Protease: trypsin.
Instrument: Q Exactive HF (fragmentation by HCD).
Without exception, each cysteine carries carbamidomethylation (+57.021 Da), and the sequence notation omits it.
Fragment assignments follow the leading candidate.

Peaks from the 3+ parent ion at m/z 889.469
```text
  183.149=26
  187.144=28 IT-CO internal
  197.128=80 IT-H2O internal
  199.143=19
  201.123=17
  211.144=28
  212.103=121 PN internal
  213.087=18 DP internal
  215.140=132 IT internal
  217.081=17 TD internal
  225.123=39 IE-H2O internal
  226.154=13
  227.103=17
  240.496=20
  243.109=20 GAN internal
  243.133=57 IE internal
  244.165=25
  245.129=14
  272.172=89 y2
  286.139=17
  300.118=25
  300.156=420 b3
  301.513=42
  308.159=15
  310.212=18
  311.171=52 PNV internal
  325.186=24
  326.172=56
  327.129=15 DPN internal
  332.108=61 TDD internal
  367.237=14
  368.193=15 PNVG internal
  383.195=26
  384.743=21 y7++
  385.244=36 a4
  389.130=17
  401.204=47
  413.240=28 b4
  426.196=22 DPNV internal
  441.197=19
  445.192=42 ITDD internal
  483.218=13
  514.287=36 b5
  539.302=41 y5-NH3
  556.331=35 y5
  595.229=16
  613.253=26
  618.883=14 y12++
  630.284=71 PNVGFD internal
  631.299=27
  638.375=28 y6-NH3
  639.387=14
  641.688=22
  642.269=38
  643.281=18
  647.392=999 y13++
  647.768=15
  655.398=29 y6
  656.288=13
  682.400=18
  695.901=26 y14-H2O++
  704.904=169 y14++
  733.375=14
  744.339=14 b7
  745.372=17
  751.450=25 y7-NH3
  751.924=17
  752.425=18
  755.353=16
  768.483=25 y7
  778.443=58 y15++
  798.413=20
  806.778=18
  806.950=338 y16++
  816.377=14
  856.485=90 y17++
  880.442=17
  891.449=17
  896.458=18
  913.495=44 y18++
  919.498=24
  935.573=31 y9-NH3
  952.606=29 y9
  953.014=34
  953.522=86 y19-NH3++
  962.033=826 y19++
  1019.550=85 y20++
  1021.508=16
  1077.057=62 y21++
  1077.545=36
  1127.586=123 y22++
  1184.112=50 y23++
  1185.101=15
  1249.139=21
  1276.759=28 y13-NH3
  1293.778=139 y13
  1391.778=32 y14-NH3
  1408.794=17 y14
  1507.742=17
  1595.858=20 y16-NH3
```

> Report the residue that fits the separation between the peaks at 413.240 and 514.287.
Measured gap 101.047 versus residue mass 101.048: a match to threonine (T).

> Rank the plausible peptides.
GIEITDDPNVGFDGANVALLVGARPR [high, 99%]